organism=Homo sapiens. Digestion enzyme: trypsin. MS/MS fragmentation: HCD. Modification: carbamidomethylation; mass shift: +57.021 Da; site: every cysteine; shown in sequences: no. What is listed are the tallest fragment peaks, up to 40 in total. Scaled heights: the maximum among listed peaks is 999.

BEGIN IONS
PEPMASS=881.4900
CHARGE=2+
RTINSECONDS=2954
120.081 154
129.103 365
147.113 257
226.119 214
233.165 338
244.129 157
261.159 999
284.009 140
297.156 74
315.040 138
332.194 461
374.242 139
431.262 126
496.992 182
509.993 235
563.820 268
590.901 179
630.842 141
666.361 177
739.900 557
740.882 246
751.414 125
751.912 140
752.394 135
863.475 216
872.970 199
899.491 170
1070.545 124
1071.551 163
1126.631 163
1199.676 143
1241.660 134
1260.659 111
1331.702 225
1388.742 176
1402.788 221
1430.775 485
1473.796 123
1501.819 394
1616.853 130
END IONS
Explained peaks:
y1 +K 147.11
y3 +AN 332.19
y4 +V 431.26
y9 899.49
y11 +AR 1126.63
y11^2 563.82
y12 +D 1241.66
y13 +F 1388.74
b2 +IF 261.16
b3 +I 374.24
b7 863.48
b11 1260.66
b11^2 630.84
b12 +A 1331.70
b12^2 666.36
b13 +V 1430.78
b14 +A 1501.82
b14^2 751.41
y1-H2O 129.10
y2-NH3 244.13
a2 233.17
a13 1402.79
parent-NH3^2 872.97
imm F 120.08
b14^2 iso1 751.91
Ranked matches:
#1 IFIFDARPSVNAVANK, probability 99%
Modifications: none; Elemental formula: C81H128N22O22; Calculated monoisotopic mass: 1760.9574 Da; Precursor error: +4.6 ppm; Bonds covered: 10 of 15; Neutral mass: 1760.965 Da; Order not shown by the fragments: I1-F2, A6-R7, P8-N11